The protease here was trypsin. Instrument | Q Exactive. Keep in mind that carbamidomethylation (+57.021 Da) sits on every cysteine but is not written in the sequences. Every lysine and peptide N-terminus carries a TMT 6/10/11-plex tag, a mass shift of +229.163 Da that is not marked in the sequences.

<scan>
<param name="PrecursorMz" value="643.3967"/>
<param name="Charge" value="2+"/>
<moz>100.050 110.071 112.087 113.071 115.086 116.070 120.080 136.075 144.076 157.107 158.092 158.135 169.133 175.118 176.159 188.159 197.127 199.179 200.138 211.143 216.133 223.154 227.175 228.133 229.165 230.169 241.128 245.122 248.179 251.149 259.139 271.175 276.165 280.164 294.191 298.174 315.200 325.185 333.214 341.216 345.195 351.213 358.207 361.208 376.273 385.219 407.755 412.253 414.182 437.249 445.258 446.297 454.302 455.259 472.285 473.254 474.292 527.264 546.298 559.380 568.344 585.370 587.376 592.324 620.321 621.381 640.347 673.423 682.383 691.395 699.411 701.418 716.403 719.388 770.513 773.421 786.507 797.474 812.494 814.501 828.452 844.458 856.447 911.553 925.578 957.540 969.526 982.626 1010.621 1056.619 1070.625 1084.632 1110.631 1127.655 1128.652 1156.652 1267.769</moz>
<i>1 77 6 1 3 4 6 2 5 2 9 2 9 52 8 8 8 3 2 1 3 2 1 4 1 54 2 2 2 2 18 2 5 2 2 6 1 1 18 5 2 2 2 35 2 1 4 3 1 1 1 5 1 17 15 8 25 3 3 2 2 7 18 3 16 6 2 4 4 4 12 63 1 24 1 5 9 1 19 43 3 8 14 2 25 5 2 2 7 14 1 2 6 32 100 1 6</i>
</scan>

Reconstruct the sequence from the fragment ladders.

Precursor: m/z 643.3967; charge: 2+; neutral mass: 1284.779 Da.

The y ions, taken from the C-terminus, build up from water plus a proton (19.018):
y1 175.118: +156.100 = R
y2 276.165: +101.047 = T
y4 472.285: +196.120 = possibly P + V
y5 585.370: +113.085 = L/I
y6 699.411: +114.041 = N
y7 812.494: +113.083 = L/I
y8 925.578: +113.084 = L/I
The whole peptide (MH+) lies 360.21 above the last y ion, matching M with the terminal +229.16

The b-ion series, read from the N-terminus, with a start of 1.007 (one proton):
b1 361.208: +360.201 = M with the terminal +229.16
b2 474.292: +113.084 = L/I
b3 587.376: +113.084 = L/I
b4 701.418: +114.042 = N
b5 814.501: +113.083 = L/I
b6 911.553: +97.052 = P
b7 1010.621: +99.068 = V
From the final b ion to the whole peptide (MH+ minus water): 257.15 = possibly R + T

MLLNLPVTR matches; calculated mass 1284.779 Da. The steps do not tell L from I, so the letters chosen there are not shown by the ladders.

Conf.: 99%
Assigned peaks:
| m/z | ion |
|---|---|
| 175.118 | y1 |
| 276.165 | y2 |
| 472.285 | y4 |
| 585.370 | y5 |
| 699.411 | y6 |
| 812.494 | y7 |
| 925.578 | y8 |
| 361.208 | b1 |
| 474.292 | b2 |
| 587.376 | b3 |
| 701.418 | b4 |
| 814.501 | b5 |
| 911.553 | b6 |
| 1010.621 | b7 |
| 157.107 | y1-18 |
| 158.092 | y1-17 |
| 259.139 | y2-17 |
| 358.207 | y3-17 |
| 455.259 | y4-17 |
| 228.133 | y4-17(2+) |
| 568.344 | y5-17 |
| 682.383 | y6-17 |
| 797.474 | b5-17 |
| 333.214 | a1 |
| 446.297 | a2 |
| 559.380 | a3 |
| 673.423 | a4 |
| 786.507 | a5 |
| 982.626 | a7 |
| 169.133 | int PV-28 |
| 197.127 | int PV |
| 199.179 | int LL-28 |
| 211.143 | int LP |
| 227.175 | int LL |
| 280.164 | int PVT-18 |
| 298.174 | int PVT |
| 325.185 | int NLP |
| 341.216 | int LLN |
| 454.302 | int LLNL |
| 112.087 | Imm-R-17 |
| 230.169 | intact tag |